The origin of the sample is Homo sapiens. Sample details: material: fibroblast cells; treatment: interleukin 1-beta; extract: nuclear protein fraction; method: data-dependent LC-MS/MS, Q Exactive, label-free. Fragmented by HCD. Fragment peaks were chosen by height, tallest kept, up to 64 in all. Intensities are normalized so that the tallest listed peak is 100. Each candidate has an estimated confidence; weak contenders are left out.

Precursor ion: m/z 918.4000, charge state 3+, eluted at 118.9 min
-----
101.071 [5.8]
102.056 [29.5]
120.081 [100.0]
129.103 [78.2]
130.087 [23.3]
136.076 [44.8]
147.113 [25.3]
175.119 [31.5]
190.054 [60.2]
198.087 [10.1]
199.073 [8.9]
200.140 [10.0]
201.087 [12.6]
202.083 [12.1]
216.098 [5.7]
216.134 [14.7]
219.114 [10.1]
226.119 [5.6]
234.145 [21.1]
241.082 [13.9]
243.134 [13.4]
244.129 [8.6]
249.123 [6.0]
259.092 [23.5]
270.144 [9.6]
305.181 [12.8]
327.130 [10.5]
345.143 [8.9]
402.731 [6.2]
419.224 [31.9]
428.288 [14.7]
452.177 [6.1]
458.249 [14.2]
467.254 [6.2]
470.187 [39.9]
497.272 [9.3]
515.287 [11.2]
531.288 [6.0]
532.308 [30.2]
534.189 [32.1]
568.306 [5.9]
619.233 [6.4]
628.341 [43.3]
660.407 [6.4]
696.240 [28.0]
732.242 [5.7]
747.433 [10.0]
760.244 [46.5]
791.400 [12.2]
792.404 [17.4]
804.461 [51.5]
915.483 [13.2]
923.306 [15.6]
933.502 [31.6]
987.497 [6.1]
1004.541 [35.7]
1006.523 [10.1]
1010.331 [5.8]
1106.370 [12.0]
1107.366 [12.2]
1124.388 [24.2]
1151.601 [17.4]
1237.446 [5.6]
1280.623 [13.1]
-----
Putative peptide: TMEDM(+15.99)NEYSNIEEFAEGSKINASK
Posterior probability: 70%
Next best: TM(+15.99)EDMNEYSNIEEFAEGSKINASK (confidence 25%)
Same sequence; the site is what is uncertain.
From protein: Heterogeneous nuclear ribonucleoprotein D-like (HNRNPDL, O14979)
Location: 119-142
Observed mass: 2752.178 Da
Interpreted peaks (first sequence): {"147.11": "y1+", "234.15": "y2+", "305.18": "y3+", "419.22": "y4+", "532.31": "y5+", "660.41": "y6+", "747.43": "y7+", "804.46": "y8+", "402.73": "y8++", "933.50": "y9+", "467.25": "y9++", "1004.54": "y10+", "1151.60": "y11+", "129.10": "y1-H2O+", "130.09": "y1-NH3+", "216.13": "y2-H2O+", "515.29": "y5-NH3+", "915.48": "y9-H2O+", "458.25": "y9-H2O++", "987.50": "y10-NH3+", "201.09": "int. AE", "202.08": "int. SN", "219.11": "int. FA", "241.08": "int. EE-H2O", "243.13": "int. IE", "259.09": "int. EE", "345.14": "int. AEGS", "102.06": "immonium E", "120.08": "immonium F", "136.08": "immonium Y"}